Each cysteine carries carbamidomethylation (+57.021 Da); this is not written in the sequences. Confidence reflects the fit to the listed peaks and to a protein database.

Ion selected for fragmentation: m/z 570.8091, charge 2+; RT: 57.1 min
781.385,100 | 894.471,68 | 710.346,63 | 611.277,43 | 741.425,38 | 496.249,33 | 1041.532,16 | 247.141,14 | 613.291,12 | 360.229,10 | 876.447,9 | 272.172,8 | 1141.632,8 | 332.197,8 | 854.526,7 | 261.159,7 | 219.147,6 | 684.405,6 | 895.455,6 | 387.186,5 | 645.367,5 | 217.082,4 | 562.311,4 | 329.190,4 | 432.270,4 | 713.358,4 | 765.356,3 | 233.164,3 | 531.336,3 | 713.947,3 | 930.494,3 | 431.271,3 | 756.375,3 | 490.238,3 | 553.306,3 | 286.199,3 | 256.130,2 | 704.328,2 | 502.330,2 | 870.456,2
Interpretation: VFLAVDSYAR, 0.99
Mods: none
Calculated monoisotopic mass: 1139.5975 Da
Backbone bonds with an ion: 7 of 9
Protein match: Iron complex outermembrane recepter protein (SAMN05444388_113106, A0A1M5UDH3)
Taxon: Flavobacterium johnsoniae
Measured neutral mass: 1139.604 Da
Explained peaks:
781.385  y7
894.471  y8
710.346  y6
611.277  y5
496.249  y4
1041.532  y9
247.141  b2
360.229  b3
876.447  y8-H2O
332.197  FLA internal
261.159  FL internal
219.147  a2
895.455  b8
645.367  b6
233.164  FL-CO internal
431.271  b4

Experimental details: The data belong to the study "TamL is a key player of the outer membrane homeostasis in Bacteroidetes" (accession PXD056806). Source organism: Flavobacterium johnsoniae. Sample conditions: medium: CYE medium. The digesting enzyme was trypsin. Measured on timsTOF Pro.